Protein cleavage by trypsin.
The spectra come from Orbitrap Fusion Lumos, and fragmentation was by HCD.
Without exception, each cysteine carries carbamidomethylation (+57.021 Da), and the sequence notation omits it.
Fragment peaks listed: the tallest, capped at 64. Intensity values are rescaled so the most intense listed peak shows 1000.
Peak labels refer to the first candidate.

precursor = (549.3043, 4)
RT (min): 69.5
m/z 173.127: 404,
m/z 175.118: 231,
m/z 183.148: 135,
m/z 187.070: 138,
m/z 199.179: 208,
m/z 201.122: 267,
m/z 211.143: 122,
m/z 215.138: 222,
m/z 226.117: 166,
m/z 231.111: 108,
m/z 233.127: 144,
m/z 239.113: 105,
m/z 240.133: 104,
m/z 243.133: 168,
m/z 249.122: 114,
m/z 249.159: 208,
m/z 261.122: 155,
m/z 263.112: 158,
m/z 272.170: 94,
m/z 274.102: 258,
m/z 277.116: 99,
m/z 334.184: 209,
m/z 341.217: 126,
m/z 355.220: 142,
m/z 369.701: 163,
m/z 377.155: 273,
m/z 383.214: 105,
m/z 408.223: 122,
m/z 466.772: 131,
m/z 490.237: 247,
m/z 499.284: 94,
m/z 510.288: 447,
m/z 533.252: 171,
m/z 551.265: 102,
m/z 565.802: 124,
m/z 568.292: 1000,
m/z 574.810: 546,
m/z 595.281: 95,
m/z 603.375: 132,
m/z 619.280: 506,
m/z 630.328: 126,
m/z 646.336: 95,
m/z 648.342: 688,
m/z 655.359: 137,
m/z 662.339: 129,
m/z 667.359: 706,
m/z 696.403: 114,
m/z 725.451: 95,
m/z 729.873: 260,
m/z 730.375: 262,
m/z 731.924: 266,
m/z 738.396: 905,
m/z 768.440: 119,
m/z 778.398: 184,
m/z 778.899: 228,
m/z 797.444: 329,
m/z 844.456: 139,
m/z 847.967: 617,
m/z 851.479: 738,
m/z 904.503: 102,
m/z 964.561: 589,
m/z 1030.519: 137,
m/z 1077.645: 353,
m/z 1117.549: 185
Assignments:
m/z 568.292: y5
m/z 738.396: y7
m/z 851.479: y8
m/z 667.359: y6
m/z 847.967: y16++
m/z 964.561: y9
m/z 173.127: a2
m/z 1077.645: y10
m/z 797.444: y15++
m/z 201.122: b2
m/z 731.924: y14++
m/z 274.102: internal SGE
m/z 175.118: y1
m/z 215.138: internal LT
m/z 334.184: y6++
m/z 1117.549: b11
m/z 243.133: internal EL
m/z 369.701: y7++
m/z 187.070: internal GE
m/z 603.375: y11++
m/z 341.217: internal LAVG
m/z 696.403: y13++
m/z 383.214: y3
m/z 240.133: b3-H2O
m/z 904.503: y17++
m/z 551.265: y5-NH3
Candidates, best first:
1. LSGELTMAADKIILAVGQHAR 99%
Modified residues: none; Elemental formula: C95H164N28O29S; Precursor mass error: -2.7 ppm; Intensity explained: 54%; Bonds covered: 15 of 20; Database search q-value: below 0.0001; Measured neutral mass: 2193.188 Da; Residues the ladder does not order: L1-S2, G3-E4, A9-D10, G17-Q18, H19-A20